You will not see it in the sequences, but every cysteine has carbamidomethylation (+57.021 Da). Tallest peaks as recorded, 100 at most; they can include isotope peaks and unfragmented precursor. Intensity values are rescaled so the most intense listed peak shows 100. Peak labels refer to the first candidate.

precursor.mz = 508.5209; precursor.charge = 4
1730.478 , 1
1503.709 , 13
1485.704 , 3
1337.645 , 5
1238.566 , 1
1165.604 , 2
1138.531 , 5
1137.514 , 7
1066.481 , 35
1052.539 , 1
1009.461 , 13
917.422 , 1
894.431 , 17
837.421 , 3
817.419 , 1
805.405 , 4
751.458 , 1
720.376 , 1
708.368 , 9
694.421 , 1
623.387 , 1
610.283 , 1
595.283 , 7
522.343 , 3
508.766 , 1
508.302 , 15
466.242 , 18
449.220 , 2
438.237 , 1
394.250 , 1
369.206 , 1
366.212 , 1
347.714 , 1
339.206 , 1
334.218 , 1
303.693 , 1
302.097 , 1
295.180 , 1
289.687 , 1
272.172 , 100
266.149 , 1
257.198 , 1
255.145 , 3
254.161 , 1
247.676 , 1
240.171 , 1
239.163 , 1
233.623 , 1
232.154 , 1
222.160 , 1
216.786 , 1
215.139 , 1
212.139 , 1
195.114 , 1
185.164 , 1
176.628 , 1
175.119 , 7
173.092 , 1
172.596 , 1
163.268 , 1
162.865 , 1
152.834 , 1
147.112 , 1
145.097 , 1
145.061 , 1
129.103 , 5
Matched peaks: 175.119 (y1); 272.172 (y2); 369.206 (y6^2); 1337.645 (y12); 257.198 (b2); 129.103 (b2^2); 522.343 (b5); 623.387 (b6); 694.421 (b7); 347.714 (b7^2); 1052.539 (b11); 254.161 (y2-H2O); 255.145 (y2-NH3); 720.376 (y6-NH3); 240.171 (b2-NH3); 339.206 (b7-NH3^2); 145.097 (internal AT-CO); 173.092 (internal AT); 195.114 (internal PP); 266.149 (internal PPA); 302.097 (internal N[+0.9840]GE); 438.237 (internal PPATA); 466.242 (internal PPRD)
Assignment: KKPPATAGN[+0.9840]GEIEPPRDPR
Reliability: 85%
Alternatives: something unlisted (15%)
PTMs: deamidation on N9
Matched intensity: 49%
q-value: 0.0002
Precursor neutral mass: 2030.054 Da

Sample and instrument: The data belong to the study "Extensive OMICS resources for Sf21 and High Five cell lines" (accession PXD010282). The study's record names Spodoptera frugiperda and Trichoplusia ni. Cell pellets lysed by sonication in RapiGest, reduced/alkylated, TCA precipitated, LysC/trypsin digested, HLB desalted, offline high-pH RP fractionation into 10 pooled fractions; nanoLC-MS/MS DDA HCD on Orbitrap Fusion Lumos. The peptides result from digestion with trypsin. The software merged each recognised isotope cluster into one peak at charge 1.